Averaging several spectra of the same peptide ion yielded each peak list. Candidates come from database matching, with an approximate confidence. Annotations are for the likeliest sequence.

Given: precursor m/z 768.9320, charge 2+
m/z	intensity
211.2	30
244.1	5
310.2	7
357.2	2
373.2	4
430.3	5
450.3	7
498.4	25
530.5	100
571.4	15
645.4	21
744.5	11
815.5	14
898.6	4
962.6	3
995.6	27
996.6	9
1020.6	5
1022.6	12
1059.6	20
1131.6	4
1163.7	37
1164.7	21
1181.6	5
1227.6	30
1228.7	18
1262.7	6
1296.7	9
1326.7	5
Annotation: 211.2 is b2; 310.2 is b3; 450.3 is a5; 530.5 is y10(2+); 571.4 is y5-17; 645.4 is y6; 744.5 is y7; 815.5 is y8; 962.6 is y9; 1020.6 is b11; 1059.6 is y10; 1227.6 is y12; 1228.7 is y12 13C; 1326.7 is y13
First choice: LPVPAPM[Oxidation]AVGAIQTR, confident
Modified residues: oxidation on M7; Chemical formula: C68H117N19O19S; Bonds covered: 8 of 14; Taxon: Escherichia coli; Order taken from the database: L1-P2, P4-A5, G10-A11, I12-R15

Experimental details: Taxon: Escherichia coli. Fragmentation was done with HCD. The fragment scans are low resolution (about ±0.5 m/z).